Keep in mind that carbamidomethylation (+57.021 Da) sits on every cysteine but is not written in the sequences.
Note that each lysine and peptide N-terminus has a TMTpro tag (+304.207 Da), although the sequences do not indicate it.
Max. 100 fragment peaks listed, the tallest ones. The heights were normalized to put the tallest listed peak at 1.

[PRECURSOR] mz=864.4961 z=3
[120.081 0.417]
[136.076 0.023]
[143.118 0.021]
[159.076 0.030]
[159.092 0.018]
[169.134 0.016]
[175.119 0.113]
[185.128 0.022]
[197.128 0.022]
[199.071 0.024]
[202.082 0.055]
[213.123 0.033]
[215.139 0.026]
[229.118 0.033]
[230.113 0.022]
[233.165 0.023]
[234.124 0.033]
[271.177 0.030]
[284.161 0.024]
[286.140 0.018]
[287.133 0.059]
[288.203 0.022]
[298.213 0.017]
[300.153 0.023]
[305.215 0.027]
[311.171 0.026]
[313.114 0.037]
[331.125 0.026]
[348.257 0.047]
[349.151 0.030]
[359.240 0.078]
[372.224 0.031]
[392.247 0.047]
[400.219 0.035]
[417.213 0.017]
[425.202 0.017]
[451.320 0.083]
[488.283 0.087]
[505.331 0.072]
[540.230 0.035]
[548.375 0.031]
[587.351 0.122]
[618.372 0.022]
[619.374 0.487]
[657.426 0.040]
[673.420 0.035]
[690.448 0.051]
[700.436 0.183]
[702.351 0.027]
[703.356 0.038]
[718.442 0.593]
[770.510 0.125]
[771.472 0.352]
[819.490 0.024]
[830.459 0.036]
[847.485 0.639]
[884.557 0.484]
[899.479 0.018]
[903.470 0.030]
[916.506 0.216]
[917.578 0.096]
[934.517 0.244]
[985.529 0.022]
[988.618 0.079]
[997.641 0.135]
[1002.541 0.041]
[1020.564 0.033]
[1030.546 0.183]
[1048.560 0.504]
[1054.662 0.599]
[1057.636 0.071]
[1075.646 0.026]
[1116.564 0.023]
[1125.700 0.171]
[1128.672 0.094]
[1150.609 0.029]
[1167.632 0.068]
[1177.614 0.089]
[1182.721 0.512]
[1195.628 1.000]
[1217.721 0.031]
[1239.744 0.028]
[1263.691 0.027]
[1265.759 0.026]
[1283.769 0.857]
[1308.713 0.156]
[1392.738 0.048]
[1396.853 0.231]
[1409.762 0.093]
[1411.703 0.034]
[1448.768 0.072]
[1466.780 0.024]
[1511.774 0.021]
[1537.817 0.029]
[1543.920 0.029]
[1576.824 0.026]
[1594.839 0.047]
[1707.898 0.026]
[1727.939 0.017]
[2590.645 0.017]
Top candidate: SLNVESNFITGAGILALVEALR (prob. 0.99)
PTMs: only the fixed ones
Chemical formula: C110[13C]7H196N28[15N]2O35
Precursor mass error: +0.4 ppm
Bonds covered: 21 of 21
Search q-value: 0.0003
Protein: Tropomodulin-2 (Tmod2, P70566)
Protein positions: 258-279
Neutral mass: 2590.466 Da
Residues whose order the peaks leave open: none
Annotated peaks: [(120.081, "imm F"), (159.076, "internal TG"), (175.119, "y1"), (185.128, "internal LA"), (197.128, "internal IT-18"), (202.082, "internal SN"), (215.139, "internal IT"), (229.118, "internal VE"), (230.113, "internal TGA"), (271.177, "y2-17"), (287.133, "internal TGAG"), (288.203, "y2"), (298.213, "internal ILA"), (300.153, "internal VEA"), (305.215, "intact tag"), (313.114, "internal ESN-18"), (331.125, "internal ESN"), (349.151, "internal SNF"), (359.240, "y3"), (392.247, "b1"), (488.283, "y4"), (505.331, "b2"), (587.351, "y5"), (619.374, "b3"), (690.448, "a4"), (700.436, "y6"), (718.442, "b4"), (771.472, "y7"), (819.490, "a5"), (830.459, "b5-17"), (847.485, "b5"), (884.557, "y8"), (916.506, "b6-18"), (934.517, "b6"), (997.641, "y9"), (1020.564, "a7"), (1030.546, "b7-18"), (1048.560, "b7"), (1054.662, "y10"), (1125.700, "y11"), (1167.632, "a8"), (1177.614, "b8-18"), (1182.721, "y12"), (1195.628, "b8"), (1265.759, "y13-18"), (1283.769, "y13"), (1308.713, "b9"), (1392.738, "b10-17"), (1396.853, "y14"), (1409.762, "b10"), (1448.768, "b11-18"), (1466.780, "b11"), (1537.817, "b12"), (1543.920, "y15"), (1576.824, "b13-18"), (1594.839, "b13")]

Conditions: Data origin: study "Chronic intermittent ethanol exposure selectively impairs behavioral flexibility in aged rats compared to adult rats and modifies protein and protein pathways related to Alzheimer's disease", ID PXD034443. The biological source of the sample is Rattus norvegicus. Recorded for this sample: material: hippocampus; time: young adult (8 weeks old at start); tmt mix: ethanol gavage and water gavage rats; fraction: 20. Digestion protease: trypsin. Measurements were performed with Q Exactive HF as the instrument.